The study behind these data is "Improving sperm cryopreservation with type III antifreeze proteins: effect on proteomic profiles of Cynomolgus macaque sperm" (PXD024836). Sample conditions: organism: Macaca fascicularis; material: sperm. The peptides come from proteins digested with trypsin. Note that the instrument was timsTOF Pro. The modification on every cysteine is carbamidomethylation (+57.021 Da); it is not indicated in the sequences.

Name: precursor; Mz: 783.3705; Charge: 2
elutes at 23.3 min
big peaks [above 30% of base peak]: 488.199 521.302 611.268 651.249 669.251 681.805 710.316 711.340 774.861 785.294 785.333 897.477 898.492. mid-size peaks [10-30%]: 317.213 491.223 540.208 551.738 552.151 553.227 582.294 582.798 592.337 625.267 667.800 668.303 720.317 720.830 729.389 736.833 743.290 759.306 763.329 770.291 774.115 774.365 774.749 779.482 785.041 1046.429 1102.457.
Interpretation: SGGGSGHEPAHAGFIGK
Certainty: confident
Other contenders: n/a
Chemical formula: C67H100N22O22 | Calculated monoisotopic mass: 1564.7383 Da | Mass error: -7.5 ppm | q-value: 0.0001 | Observed mass: 1564.726 Da | Cleavage: one end was not made by the enzyme | Order not fixed by the main ion series: S1-G2, G3-G6, P9-A10
Fragment matches: 317.213 (y3), 521.302 (y5), 540.208 (b7), 582.294 (y11^2), 592.337 (y6), 625.267 (b14^2), 651.249 (b8-H2O), 669.251 (b8), 681.805 (b15^2), 710.316 (b16^2), 711.340 (y15^2), 729.389 (y7), 774.365 (precursor-H2O^2), 774.861 (precursor-NH3^2), 897.477 (y9), 1102.457 (b13)